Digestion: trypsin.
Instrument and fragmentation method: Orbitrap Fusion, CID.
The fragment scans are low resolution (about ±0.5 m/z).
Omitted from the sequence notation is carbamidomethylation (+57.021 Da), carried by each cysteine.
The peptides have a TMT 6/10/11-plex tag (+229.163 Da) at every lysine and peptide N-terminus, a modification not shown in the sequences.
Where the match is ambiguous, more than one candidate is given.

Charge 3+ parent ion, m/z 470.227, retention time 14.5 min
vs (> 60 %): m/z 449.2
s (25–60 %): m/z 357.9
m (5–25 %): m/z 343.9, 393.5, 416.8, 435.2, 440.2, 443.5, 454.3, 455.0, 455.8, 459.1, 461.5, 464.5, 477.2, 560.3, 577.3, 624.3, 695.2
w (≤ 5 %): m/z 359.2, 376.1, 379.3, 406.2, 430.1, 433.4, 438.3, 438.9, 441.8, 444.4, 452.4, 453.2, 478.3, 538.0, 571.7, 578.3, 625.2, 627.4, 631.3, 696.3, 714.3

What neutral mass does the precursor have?
It comes to 1407.659 Da, via (m/z − 1.00728) × 3.

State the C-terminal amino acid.
R = arginine.

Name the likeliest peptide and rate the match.
  EAFHAM[Oxidation]AACR, 0.99

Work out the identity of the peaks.
- 357.9: b4^2
- 464.5: p-H2O^3
- 393.5: b5^2
- 577.3: b3
- 477.2: y4
- 624.3: y5
- 578.3: b3 M+1
- 406.2: y3
- 714.3: b4
- 430.1: b2
- 359.2: b1
- 625.2: y5 M+1